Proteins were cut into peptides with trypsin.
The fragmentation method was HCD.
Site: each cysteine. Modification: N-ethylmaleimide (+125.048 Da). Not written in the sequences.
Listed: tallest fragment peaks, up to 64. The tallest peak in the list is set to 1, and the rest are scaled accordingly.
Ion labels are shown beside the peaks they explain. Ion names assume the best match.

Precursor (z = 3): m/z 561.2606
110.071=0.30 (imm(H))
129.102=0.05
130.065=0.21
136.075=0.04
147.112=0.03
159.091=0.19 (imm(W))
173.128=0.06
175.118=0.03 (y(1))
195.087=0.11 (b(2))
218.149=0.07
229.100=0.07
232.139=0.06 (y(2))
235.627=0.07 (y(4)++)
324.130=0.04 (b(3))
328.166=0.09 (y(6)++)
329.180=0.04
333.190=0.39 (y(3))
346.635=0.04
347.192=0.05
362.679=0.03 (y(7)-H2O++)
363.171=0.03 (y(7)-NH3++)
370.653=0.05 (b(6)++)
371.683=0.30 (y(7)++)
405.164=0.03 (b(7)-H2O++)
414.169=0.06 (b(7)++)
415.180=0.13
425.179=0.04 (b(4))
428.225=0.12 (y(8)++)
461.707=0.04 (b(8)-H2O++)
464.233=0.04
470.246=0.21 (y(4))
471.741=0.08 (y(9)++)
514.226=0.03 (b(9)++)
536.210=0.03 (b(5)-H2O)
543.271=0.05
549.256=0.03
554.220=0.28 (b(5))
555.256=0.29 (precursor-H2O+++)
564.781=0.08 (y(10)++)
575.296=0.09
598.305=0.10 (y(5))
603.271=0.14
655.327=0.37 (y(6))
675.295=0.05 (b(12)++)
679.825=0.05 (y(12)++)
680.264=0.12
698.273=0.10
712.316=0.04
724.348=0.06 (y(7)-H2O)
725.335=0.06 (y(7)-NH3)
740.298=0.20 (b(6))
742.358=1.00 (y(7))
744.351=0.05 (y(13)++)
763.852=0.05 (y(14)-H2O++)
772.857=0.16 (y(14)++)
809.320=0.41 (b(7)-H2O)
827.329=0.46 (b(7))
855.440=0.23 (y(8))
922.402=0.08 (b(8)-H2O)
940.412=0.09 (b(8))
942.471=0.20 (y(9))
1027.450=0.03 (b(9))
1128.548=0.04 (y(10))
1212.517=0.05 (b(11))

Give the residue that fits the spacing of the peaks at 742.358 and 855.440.
The gap equals 113.082 and corresponds to leucine or isoleucine (L/I), which has a residue mass of 113.084.

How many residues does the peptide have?
Number of residues: 15.

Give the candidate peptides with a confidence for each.
1. HGETEWSISGQHTGR (confidence 0.99)

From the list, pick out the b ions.
b2, b3, b4, b5, b6, b7, b8, b9, b11 and b12.

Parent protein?
BY PROTMAP: gi|472587357|gb|EMS24856.1| phosphoglycerate mutase [Rhodosporidium toruloides NP11] gi|647401286|emb|CDR47414.1| RHTO0S14e03422g1_1 [Rhodosporidium toruloides] (FGENESH: predicted gene_2.641, A0A0K3CEI9, Rhodotorula toruloides), residues 24 to 38; the same sequence is also encoded elsewhere (other genes: 3).